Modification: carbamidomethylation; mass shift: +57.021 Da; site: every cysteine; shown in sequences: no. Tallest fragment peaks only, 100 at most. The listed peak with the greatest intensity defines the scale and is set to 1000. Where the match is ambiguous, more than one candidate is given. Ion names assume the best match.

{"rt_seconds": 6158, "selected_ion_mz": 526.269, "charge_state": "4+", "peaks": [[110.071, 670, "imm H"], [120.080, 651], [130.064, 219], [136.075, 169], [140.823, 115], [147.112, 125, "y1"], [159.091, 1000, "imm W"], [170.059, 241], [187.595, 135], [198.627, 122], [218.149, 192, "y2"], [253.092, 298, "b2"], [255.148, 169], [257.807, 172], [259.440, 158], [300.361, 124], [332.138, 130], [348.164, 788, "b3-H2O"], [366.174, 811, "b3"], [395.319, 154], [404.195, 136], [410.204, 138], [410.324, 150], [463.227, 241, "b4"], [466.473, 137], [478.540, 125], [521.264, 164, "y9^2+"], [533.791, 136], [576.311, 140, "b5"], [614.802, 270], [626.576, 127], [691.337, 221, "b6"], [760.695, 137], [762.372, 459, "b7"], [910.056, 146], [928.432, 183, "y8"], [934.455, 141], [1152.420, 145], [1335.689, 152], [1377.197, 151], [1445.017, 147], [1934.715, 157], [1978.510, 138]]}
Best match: HDIPLDAIWLDIEHTDAK
Certainty: 0.99
Modified residues: none; Formula: C95H144N24O30; Theoretical neutral mass: 2101.0480 Da; Intensity explained: 51%; Backbone bonds with an ion: 10 of 17; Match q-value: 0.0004; Protein's organism: Brugia malayi

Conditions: Origin (species): Brugia malayi. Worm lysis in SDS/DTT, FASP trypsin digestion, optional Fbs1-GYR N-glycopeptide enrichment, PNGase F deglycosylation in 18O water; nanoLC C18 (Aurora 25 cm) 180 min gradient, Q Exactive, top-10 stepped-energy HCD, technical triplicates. The sample: material: whole worms; time: adult female; treatment: PNGase F deglycosylation in 18O water; extract: total tryptic peptides (no enrichment). Cleaved with trypsin. Mass spectrometer: Q Exactive. Fragmentation method: HCD.